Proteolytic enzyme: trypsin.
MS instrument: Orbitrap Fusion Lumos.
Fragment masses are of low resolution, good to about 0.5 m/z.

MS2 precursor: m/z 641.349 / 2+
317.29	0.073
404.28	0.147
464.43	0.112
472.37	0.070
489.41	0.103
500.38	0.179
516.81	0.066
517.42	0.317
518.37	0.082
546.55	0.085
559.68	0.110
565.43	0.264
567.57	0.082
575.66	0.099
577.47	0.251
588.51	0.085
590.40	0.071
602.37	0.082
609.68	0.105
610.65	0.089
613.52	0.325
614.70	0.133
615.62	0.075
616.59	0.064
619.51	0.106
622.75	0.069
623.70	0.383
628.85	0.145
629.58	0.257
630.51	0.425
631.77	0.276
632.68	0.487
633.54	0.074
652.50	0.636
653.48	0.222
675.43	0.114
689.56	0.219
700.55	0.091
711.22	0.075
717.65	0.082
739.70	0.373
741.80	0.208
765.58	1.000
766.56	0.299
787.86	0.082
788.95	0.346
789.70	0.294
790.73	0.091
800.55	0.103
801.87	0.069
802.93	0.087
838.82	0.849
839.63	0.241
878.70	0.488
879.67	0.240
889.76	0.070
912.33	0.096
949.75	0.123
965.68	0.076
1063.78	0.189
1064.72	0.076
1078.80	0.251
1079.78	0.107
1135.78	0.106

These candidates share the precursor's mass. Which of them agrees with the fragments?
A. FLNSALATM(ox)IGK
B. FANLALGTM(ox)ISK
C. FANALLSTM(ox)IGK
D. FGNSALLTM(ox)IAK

Answer: C
Matches (b and y ions) = 8 for A, 8 for B, 16 for C and 4 for D.

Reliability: 0.99
Ion assignments:
  317.29 y3
  404.28 b4
  464.43 y4
  489.41 a5
  500.38 b5-NH3
  517.42 b5
  518.37 b5 M+1
  565.43 y5
  613.52 b6-NH3
  614.70 b6-NH3 M+1
  630.51 b6
  632.68 parent-H2O^2+
  652.50 y6
  653.48 y6 M+1
  689.56 a7
  700.55 b7-NH3
  717.65 b7
  765.58 y7
  766.56 y7 M+1
  800.55 b8-H2O
  878.70 y8
  879.67 y8 M+1
  949.75 y9
  965.68 b9
  1063.78 y10
  1064.72 y10 M+1
  1078.80 b10
  1079.78 b10 M+1
  1135.78 b11